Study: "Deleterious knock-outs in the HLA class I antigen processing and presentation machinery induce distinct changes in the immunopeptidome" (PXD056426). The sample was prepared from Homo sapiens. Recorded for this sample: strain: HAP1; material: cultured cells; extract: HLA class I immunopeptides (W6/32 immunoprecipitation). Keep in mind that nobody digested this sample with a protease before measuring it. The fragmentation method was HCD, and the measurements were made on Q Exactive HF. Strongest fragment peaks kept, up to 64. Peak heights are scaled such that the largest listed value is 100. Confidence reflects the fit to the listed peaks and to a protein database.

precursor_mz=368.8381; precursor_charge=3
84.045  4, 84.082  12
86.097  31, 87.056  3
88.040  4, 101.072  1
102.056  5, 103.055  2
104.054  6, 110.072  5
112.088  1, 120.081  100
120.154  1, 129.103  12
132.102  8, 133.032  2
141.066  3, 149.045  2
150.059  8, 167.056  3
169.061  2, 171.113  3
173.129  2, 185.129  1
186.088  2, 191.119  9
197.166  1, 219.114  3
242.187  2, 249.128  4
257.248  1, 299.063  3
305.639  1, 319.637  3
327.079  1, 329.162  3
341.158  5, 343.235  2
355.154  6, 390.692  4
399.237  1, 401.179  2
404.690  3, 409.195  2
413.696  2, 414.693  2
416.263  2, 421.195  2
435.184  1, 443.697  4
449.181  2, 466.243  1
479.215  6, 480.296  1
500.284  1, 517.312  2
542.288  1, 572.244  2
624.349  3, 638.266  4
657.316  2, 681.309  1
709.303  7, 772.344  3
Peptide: FANDDRHVM
Match probability: 99%
Also possible: none
Molecular formula: C46H69N15O15S; Calculated mass: 1103.4818 Da; Mass error: +9.6 ppm; Intensity explained: 51%; Backbone bonds with an ion: 7 of 8; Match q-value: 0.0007; Source protein: Spermatid perinuclear RNA-binding protein (STRBP, Q96SI9); Protein positions: 7-15; Taxon: Homo sapiens; Precursor neutral mass: 1103.492 Da
Peak labels: y_1 150.059, y_2 249.128, y_4 542.288, y_5 657.316, y_5 2+ 329.162, y_6 772.344, y_7 2+ 443.697, y_8 2+ 479.215, b_2 219.114, y_7-NH3 2+ 435.184, a_2 191.119, AN internal 186.088, DRH internal 409.195, imm(N) 87.056, imm(D) 88.040, imm(M) 104.054, imm(H) 110.072, imm(R-NH3) 112.088, imm(F) 120.081